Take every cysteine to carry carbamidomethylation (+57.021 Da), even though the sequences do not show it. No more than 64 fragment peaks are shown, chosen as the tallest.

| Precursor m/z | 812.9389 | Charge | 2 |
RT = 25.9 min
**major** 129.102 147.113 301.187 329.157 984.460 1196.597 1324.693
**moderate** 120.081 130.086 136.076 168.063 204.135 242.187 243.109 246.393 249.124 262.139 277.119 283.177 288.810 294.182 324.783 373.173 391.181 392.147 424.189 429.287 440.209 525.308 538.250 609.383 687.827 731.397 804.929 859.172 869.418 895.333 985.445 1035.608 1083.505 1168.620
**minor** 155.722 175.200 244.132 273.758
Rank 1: RGDGPATVDDVLKPGK
Estimated confidence: very likely
Formula: C69H117N21O24; Share of listed intensity explained: 53%; Bond coverage: 7 of 15; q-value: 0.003; Residues whose order the peaks leave open: R1-D3, G4-D9, D10-V11
Fragment assignments:
129.10 → y1-H2O
130.09 → y1-NH3
147.11 → y1
204.14 → y2
242.19 → int. LK
283.18 → y3-H2O
301.19 → y3
329.16 → b3
429.29 → y4
869.42 → b9
1083.51 → b11
1196.60 → b12
1324.69 → b13

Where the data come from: The enzyme used for digestion was trypsin. Tandem mass spectra were obtained by HCD.